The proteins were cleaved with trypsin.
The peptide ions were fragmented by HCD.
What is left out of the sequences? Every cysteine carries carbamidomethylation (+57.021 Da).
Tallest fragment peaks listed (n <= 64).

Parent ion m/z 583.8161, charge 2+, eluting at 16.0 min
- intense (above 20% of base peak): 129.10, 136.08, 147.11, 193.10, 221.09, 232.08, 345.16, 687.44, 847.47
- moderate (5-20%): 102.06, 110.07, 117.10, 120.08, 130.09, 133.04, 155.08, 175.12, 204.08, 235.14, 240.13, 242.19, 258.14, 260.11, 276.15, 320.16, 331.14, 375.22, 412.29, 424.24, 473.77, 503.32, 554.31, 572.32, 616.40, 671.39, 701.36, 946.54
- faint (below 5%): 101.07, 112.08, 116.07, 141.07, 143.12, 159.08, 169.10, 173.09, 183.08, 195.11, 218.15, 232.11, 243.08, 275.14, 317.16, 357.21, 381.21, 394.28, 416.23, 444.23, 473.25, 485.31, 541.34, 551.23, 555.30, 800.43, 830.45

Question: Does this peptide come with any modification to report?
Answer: No, none.

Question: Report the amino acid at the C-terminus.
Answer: K = lysine.

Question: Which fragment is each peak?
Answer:
ion	m/z
a2	193.10
y1-H2O	129.10
Y immonium	136.08
b2	221.09
y7	847.47
CAI internal	345.16
y6	687.44
y1	147.11
CA internal	232.08
y4	503.32
y1-NH3	130.09
VCA internal	331.14
y3	375.22
y2-H2O	258.14
y7(2+)	424.24
y5	616.40
y8	946.54
E immonium	102.06
y2	276.15
VC internal	260.11
IK internal	242.19
C(cam) immonium	133.04
b3	320.16
AIKV internal	412.29
CA-CO internal	204.08
y8(2+)	473.77
CAIK internal	473.25
y9(2+)	555.30
y3-H2O	357.21
VCAI internal	444.23
VC-CO internal	232.11
y4-H2O	485.31
b5	551.23
y7-NH3	830.45

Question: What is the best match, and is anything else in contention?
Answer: GYVCAIKVEK
Confidence: very high, 99%

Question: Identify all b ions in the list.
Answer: b2, b3 and b5.

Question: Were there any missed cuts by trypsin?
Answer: 1 left uncut: after K7.

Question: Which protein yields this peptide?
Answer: Schlafen family member 5 (SLFN5, Q08AF3), residues 291 to 300.